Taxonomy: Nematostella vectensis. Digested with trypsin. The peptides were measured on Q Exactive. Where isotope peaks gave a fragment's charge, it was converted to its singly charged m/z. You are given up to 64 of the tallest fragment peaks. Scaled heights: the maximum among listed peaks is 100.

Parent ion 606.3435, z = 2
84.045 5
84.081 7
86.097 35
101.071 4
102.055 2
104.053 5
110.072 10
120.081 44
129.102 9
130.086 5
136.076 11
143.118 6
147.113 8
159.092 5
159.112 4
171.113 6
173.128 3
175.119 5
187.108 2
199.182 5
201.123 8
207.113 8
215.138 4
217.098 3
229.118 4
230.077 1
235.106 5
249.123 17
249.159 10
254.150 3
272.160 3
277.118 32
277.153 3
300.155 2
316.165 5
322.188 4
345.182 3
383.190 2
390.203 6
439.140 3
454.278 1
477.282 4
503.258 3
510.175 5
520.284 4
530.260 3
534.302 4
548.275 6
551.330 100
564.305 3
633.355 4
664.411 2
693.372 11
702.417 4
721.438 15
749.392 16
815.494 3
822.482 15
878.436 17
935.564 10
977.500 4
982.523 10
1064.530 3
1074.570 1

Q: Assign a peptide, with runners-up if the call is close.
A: EFISAITFKR (0.95)

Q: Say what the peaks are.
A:
- y1, 175.12
- y4, 551.33
- y5, 664.41
- y7, 822.48
- y8, 935.56
- b2, 277.12
- b3, 390.20
- b5, 548.28
- y4-NH3, 534.30
- b5-H2O, 530.26
- a1, 102.06
- a2, 249.12
- int. IS-CO, 173.13
- int. IS, 201.12
- int. IT, 215.14
- int. ISA-H2O, 254.15
- int. ISA, 272.16
- imm E-H2O, 84.05
- imm K-NH3, 84.08
- imm L/I, 86.10
- imm F, 120.08

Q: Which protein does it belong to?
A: C2H2-type domain-containing protein (NEMVEDRAFT_v1g21003, A7S2E0), residues 299 to 308.

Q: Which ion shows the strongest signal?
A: mz=551.330; ion=y4; description=the last 4 residues (TFKR), charge 1+

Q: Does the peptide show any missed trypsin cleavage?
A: The enzyme failed to cut after K9, giving a count of 1.

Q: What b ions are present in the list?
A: b2, b3 and b5.